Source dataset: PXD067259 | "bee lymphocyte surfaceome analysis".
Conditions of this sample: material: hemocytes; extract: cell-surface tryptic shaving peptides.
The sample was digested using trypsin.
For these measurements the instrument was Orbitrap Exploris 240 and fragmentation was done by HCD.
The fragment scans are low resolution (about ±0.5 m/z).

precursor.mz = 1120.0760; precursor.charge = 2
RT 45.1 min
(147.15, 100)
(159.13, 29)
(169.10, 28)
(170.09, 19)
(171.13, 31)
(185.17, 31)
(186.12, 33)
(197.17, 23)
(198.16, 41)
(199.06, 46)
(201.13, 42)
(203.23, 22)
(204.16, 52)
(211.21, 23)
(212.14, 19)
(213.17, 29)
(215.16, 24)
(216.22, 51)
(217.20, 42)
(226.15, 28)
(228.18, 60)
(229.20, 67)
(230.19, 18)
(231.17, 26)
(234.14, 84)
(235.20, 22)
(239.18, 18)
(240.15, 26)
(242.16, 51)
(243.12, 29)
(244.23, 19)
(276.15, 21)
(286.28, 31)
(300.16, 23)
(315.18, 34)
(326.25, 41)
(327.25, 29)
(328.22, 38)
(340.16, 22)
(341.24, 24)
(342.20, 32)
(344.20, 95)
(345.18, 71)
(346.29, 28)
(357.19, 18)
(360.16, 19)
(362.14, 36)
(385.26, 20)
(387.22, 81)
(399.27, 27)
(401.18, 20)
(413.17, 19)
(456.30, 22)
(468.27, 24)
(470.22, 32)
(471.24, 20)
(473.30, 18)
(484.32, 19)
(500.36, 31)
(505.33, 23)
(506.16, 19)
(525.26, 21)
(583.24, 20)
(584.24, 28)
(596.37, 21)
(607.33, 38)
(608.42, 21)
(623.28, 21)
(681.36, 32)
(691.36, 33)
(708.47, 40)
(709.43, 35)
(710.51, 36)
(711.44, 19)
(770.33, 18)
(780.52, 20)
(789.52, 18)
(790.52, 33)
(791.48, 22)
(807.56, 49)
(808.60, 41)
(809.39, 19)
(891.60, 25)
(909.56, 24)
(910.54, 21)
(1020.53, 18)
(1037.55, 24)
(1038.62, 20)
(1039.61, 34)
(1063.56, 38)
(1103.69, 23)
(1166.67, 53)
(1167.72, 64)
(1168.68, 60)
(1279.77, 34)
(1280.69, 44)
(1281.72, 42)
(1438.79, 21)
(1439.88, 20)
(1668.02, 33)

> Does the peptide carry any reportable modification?
No modifications to list.

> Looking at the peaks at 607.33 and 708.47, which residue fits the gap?
The peaks are 101.14 apart, matching threonine (T) with residue mass 101.05.

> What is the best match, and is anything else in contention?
{"LQVEHTVTEEITGIDLVQSQ": "almost certain"}

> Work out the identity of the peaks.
[(147.15, "y1"), (234.14, "y2"), (242.16, "b2"), (341.24, "b3"), (362.14, "y3"), (470.22, "b4"), (607.33, "b5"), (691.36, "b6-NH3"), (708.47, "b6"), (789.52, "b7-H2O"), (790.52, "b7-NH3"), (807.56, "b7"), (891.60, "b8-NH3"), (1020.53, "b9-NH3"), (1037.55, "b9"), (1063.56, "y19 2+"), (1166.67, "b10"), (1279.77, "b11")]

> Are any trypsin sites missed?
There are none.

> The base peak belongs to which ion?
For m/z 147.15, the assignment is y1: the last residue (Q), charge 1+.